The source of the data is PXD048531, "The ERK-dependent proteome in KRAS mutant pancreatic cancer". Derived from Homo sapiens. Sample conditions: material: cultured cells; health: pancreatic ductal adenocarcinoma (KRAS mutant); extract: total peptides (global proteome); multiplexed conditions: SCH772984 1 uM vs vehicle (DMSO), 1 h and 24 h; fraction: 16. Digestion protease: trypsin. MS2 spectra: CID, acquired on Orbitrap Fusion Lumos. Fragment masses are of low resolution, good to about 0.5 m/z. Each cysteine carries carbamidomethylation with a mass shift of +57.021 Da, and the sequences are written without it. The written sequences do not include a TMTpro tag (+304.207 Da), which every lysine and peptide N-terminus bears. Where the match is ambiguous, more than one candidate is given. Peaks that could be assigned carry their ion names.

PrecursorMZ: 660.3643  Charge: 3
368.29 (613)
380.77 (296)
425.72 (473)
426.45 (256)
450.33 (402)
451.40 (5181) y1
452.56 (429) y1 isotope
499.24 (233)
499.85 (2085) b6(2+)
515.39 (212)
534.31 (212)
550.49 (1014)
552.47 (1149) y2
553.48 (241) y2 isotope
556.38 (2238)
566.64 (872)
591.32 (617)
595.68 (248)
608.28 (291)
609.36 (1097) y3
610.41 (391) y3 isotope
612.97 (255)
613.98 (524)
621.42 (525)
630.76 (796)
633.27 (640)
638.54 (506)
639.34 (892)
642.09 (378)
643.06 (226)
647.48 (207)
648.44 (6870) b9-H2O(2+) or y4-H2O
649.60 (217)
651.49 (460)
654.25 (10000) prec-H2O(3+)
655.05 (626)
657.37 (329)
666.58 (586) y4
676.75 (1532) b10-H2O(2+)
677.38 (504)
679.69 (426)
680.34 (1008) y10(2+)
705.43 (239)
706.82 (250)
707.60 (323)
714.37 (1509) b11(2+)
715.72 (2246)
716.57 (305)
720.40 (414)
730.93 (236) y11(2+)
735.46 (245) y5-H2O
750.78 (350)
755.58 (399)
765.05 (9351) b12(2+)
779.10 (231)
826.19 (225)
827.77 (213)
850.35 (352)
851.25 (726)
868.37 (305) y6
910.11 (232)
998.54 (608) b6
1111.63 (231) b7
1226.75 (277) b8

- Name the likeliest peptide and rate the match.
    TLTCAFLDSGGTK (very high)

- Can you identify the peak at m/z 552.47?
  Ion: y2. m/z: 552.47. Corresponds to the last 2 residues (TK), charge 1+.